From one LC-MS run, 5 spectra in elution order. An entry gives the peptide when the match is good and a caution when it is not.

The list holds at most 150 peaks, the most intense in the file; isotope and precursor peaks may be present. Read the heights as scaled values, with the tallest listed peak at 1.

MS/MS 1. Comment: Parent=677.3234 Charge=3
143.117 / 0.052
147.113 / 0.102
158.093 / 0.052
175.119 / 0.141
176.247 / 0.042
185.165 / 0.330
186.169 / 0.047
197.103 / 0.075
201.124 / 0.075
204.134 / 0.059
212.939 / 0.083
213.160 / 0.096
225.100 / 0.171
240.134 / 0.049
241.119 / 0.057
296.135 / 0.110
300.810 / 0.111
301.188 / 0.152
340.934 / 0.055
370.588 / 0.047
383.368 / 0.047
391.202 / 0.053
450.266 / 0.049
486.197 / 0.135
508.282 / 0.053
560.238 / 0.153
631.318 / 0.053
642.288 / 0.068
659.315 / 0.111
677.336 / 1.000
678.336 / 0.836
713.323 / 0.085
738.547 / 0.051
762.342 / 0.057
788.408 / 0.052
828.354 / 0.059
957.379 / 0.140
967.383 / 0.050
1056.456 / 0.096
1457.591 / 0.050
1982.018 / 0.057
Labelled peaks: 185.165 (a2+); 186.169 (a2+ isotope); 213.160 (b2+); 296.135 (int. SHA); 486.197 (y5+); 508.282 (b5+); 642.288 (y7+); 659.315 (b12++); 713.323 (y8+); 828.354 (y9+); 957.379 (y10+); 1056.456 (y11+)
Call: VISHAISEHVEDAGVHSGDA - 0.90
Elemental formula: C85H132N26O32
Monoisotopic mass: 2028.9501 Da
Matched intensity: 26%
Cleavage: one end was not made by the enzyme

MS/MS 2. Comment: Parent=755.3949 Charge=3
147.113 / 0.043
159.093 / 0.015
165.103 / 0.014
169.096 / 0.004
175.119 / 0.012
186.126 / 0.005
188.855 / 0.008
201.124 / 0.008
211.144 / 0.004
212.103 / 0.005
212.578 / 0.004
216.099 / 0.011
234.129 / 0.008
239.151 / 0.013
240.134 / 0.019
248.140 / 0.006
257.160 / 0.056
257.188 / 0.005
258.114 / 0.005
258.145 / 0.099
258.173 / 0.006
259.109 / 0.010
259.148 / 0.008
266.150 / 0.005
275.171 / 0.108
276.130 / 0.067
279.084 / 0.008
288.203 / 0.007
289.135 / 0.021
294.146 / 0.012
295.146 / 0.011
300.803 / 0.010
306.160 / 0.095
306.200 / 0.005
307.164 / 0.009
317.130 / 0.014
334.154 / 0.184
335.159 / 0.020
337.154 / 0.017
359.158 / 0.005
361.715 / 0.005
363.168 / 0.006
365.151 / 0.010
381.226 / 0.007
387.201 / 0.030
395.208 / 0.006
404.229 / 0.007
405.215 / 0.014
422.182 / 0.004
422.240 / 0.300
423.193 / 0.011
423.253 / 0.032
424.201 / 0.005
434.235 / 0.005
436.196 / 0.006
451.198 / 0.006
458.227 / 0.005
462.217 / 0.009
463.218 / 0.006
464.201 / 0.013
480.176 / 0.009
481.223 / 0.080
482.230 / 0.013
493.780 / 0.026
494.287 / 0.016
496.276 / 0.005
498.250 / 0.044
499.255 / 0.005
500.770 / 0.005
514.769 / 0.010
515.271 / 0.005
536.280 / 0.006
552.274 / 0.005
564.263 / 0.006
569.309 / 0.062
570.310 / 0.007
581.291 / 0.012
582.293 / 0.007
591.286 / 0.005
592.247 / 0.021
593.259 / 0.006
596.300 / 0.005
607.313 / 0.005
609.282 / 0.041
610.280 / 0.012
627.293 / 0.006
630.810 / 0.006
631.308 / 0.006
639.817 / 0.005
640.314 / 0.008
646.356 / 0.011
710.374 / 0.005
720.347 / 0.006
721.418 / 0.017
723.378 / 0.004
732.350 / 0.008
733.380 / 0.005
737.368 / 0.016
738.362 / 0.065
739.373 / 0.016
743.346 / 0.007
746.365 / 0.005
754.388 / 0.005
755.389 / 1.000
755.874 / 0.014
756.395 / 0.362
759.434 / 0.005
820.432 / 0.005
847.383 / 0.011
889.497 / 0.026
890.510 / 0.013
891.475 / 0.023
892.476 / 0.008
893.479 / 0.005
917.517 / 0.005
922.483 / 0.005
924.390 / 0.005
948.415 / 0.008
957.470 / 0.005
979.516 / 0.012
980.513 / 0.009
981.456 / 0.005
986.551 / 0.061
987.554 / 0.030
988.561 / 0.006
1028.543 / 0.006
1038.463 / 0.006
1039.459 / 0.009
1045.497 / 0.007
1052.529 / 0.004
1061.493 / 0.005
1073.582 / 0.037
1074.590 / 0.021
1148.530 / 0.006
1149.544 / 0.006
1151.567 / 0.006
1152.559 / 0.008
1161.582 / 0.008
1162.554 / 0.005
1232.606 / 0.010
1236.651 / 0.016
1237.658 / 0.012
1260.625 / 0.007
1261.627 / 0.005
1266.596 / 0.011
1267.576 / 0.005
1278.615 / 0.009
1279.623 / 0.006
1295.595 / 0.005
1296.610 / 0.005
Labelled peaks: 175.119 (y1+); 201.124 (a2+); 212.103 (b4++); 258.145 (a3+); 259.148 (a3+ isotope); 423.193 (b4+); 493.780 (y9++); 494.287 (y9++ isotope); 514.769 (b10++); 515.271 (b10++ isotope); 536.280 (b5+); 596.300 (b11++); 607.313 (b6+); 630.810 (b12-H2O++); 631.308 (b12-H2O++ isotope); 639.817 (b12++); 640.314 (b12++ isotope); 721.418 (y6+); 820.432 (b8+); 889.497 (y8+); 891.475 (b9+); 892.476 (b9+ isotope); 893.479 (b9+ 2nd isotope); 986.551 (y9+); 987.554 (y9+ isotope); 988.561 (y9+ 2nd isotope); 1028.543 (b10+); 1073.582 (y10+); 1074.590 (y10+ isotope); 1236.651 (y11+); 1237.658 (y11+ isotope); 1260.625 (b12-H2O+); 1261.627 (b12-H2O+ isotope); 1278.615 (b12+); 1279.623 (b12+ isotope)
Call: LN[Deamidated]GHLANVAHYSPPAPHLQAR - 0.95
Elemental formula: C101H154N32O28
Monoisotopic mass: 2263.1610 Da
Matched intensity: 14%

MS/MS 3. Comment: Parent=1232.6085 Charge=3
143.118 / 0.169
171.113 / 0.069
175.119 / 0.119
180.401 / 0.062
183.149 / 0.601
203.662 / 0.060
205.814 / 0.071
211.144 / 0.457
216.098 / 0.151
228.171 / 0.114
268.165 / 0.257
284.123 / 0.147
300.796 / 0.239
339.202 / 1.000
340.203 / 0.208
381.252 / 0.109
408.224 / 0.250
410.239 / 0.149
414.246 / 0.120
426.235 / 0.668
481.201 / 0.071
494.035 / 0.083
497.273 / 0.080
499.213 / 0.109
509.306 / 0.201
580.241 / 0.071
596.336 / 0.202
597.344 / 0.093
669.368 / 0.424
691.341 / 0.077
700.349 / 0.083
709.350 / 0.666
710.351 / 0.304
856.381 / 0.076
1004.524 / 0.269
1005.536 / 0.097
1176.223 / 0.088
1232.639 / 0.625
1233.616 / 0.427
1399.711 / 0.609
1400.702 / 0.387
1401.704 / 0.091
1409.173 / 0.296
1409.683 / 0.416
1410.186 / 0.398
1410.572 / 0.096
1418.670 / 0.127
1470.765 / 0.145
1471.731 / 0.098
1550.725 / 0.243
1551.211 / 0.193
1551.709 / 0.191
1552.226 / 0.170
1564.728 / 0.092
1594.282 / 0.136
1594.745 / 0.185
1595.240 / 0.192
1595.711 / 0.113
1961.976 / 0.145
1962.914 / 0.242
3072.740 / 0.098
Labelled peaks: 143.118 (a2+); 171.113 (b2+); 175.119 (y1+); 216.098 (int. ASG); 268.165 (b3+); 284.123 (int. PAD); 339.202 (int. PIQ); 340.203 (int. PIQ isotope); 381.252 (b4+); 414.246 (y4+); 426.235 (int. PIQS); 509.306 (b5+); 596.336 (b6+); 597.344 (b6+ isotope); 669.368 (y7+); 691.341 (y15-H2O++); 700.349 (y15++); 1004.524 (y10+); 1399.711 (y15+); 1409.173 (y29++); 1409.683 (y29++ isotope); 1410.186 (y29++ 2nd isotope); 1470.765 (y16+); 1550.725 (y32++); 1594.282 (y33++); 1961.976 (y20+)
Call: AVPIQSPADPEASGATELPHEQAPGPGSPHTPASPAAR - 0.90
Elemental formula: C159H247N47O55
Monoisotopic mass: 3694.7976 Da
Matched intensity: 49%
Cleavage: one end was not made by the enzyme

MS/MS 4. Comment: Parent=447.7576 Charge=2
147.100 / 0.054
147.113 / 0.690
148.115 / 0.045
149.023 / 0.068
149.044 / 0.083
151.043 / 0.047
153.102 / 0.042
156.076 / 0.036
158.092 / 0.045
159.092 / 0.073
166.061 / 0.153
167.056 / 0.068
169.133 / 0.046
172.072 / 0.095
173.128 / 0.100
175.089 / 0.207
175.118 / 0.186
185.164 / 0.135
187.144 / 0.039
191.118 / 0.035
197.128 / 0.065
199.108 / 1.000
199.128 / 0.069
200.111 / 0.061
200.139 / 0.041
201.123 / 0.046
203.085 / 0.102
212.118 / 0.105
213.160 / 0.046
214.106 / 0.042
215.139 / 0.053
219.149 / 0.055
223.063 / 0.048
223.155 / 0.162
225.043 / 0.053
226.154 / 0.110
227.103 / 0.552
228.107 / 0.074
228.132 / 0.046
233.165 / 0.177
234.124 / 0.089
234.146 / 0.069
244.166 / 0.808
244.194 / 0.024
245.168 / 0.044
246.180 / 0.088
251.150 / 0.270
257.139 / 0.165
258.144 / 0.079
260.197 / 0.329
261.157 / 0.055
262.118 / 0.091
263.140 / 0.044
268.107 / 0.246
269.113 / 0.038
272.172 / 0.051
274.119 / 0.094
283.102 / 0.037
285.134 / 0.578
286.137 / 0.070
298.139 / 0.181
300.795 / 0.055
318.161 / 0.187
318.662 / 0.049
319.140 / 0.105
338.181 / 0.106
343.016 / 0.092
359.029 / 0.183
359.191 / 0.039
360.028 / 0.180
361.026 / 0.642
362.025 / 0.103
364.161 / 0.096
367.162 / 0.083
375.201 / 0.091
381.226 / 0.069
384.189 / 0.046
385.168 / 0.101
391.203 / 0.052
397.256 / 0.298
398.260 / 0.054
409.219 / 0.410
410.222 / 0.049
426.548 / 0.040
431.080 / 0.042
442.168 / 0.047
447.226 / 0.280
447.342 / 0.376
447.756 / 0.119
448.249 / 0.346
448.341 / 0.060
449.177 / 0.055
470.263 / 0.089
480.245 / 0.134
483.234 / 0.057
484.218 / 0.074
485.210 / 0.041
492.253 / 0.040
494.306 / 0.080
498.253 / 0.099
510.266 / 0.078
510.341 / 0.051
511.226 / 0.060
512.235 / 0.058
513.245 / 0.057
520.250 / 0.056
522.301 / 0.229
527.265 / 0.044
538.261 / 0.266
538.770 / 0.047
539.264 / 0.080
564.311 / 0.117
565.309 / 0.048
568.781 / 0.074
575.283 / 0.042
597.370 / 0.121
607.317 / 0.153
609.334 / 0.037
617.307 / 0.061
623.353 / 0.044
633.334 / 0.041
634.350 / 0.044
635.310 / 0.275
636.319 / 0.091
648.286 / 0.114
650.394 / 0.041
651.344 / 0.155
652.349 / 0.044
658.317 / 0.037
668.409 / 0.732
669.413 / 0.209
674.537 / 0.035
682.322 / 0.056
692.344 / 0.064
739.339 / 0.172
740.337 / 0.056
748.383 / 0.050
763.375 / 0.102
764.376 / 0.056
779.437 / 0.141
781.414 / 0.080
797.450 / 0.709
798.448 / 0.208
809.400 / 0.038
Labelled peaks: 147.113 (y1+); 148.115 (y1+ isotope); 199.108 (a2+); 200.111 (a2+ isotope); 227.103 (b2+); 228.107 (b2+ isotope); 260.197 (y2+); 298.139 (b3+); 318.161 (b6++); 318.662 (b6++ isotope); 338.181 (int. SIH); 367.162 (b4-H2O+); 385.168 (b4+); 397.256 (y3+); 398.260 (y3+ isotope); 409.219 (int. ASIH); 410.222 (int. ASIH isotope); 447.756 (precursor++); 470.263 (a5+); 480.245 (b5-H2O+); 498.253 (b5+); 510.341 (y4+); 597.370 (y5+); 607.317 (a6+); 617.307 (b6-H2O+); 635.310 (b6+); 636.319 (b6+ isotope); 650.394 (y6-H2O+); 668.409 (y6+); 669.413 (y6+ isotope); 779.437 (y7-H2O+); 797.450 (y7+); 798.448 (y7+ isotope)
Call: PEASIHIK - 0.99
Elemental formula: C40H67N11O12
Monoisotopic mass: 893.4971 Da
Matched intensity: 40%
Cleavage: one end was not made by the enzyme

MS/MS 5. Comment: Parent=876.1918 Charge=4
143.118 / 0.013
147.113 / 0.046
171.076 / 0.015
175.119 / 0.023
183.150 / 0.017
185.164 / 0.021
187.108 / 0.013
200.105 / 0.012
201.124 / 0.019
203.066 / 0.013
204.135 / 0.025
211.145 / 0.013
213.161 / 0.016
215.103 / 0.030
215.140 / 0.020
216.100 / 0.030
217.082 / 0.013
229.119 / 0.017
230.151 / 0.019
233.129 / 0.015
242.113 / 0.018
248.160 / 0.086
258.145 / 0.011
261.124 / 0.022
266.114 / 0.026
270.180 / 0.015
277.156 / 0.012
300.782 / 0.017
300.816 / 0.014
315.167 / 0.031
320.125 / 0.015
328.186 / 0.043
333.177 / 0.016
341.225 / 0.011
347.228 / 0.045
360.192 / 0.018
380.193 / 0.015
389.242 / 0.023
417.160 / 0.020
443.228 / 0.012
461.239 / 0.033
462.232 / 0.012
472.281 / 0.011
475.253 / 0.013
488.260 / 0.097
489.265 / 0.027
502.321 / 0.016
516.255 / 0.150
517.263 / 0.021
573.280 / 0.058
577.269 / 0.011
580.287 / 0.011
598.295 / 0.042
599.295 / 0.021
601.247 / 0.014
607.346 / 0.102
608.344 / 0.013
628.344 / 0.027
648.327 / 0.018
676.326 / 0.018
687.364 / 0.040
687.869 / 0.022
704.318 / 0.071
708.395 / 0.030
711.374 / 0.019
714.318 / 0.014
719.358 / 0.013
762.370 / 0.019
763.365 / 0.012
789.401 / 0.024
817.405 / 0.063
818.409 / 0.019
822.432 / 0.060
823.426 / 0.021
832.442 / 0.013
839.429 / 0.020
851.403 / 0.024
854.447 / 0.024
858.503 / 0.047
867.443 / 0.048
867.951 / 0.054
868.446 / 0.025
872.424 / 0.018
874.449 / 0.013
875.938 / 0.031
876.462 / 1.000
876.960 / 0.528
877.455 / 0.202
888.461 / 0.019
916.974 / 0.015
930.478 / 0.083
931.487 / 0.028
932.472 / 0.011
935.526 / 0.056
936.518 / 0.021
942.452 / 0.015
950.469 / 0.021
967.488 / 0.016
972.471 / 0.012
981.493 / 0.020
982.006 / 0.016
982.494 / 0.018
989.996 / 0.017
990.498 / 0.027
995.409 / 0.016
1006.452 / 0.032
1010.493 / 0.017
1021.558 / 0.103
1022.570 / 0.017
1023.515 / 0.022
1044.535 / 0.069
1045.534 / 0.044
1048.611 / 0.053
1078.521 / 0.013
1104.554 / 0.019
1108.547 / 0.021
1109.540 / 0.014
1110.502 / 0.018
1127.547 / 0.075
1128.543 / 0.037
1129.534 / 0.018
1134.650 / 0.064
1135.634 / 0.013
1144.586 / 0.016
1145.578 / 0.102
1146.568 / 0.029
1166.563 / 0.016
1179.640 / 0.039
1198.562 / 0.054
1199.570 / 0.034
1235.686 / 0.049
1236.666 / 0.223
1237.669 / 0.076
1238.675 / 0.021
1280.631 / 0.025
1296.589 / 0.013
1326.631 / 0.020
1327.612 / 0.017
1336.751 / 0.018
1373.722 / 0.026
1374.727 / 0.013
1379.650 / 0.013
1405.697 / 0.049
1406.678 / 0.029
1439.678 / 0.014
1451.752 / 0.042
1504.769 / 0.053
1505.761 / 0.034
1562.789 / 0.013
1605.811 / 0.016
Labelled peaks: 147.113 (y1+); 187.108 (a2+); 200.105 (y5+++); 204.135 (y2+); 215.103 (b2+); 315.167 (y3-H2O+); 328.186 (b3+); 333.177 (y3+); 443.228 (y4-H2O+); 461.239 (y4+); 475.253 (b4+); 580.287 (y5-H2O+); 598.295 (y5+); 599.295 (y5+ isotope); 711.374 (y6+); 762.370 (b13++); 839.429 (y7+); 867.443 (b15++); 867.951 (b15++ isotope); 868.446 (b15++ 2nd isotope); 888.461 (b7+); 916.974 (b16++); 932.472 (y16-H2O++); 950.469 (y8-NH3+); 967.488 (y8+); 972.471 (b17-H2O++); 981.493 (b17++); 989.996 (y17++); 990.498 (y17++ isotope); 1110.502 (y9-NH3+); 1127.547 (y9+); 1128.543 (y9+ isotope); 1198.562 (y10+); 1199.570 (y10+ isotope); 1326.631 (y11+)
Call: VDLFYLHAPDH[Carbamidomethyl]GTPIVETLQAC[Carbamidomethyl]QQLHQEGK - 0.35

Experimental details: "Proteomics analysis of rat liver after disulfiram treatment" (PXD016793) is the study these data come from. The sample was taken from Rattus norvegicus. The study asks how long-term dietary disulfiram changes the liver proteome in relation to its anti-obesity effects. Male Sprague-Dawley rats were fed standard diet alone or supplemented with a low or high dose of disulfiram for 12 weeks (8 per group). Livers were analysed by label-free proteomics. Peptides were generated by digestion with trypsin. Instrument used: Q Exactive. Fragmentation used: HCD.